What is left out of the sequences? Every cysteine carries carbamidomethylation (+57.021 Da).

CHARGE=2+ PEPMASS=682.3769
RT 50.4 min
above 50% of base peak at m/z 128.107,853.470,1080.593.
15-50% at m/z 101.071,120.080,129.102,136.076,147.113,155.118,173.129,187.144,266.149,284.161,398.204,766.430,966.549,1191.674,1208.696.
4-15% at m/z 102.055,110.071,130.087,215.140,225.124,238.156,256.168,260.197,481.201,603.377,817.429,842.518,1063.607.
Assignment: (ac)-LQNLSYTEILK
How sure: 99%
Close rivals: n/a
Mods: acetylation on the N-terminus
Neutral mass: 1362.739 Da
Residues the ladder does not order: L1-Q2, T7-I9
Ion assignments: 147.113 is y1, 260.197 is y2, 603.377 is y5, 766.430 is y6, 853.470 is y7, 966.549 is y8, 1080.593 is y9, 284.161 is b2, 398.204 is b3, 129.102 is y1-H2O, 130.087 is y1-NH3, 266.149 is b2-H2O, 128.107 is a1, 256.168 is a2, 101.071 is Imm-Q, 102.055 is Imm-E, 136.076 is Imm-Y

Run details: The material is from Homo sapiens. Proteins were digested with trypsin. Ion dissociation was performed by HCD.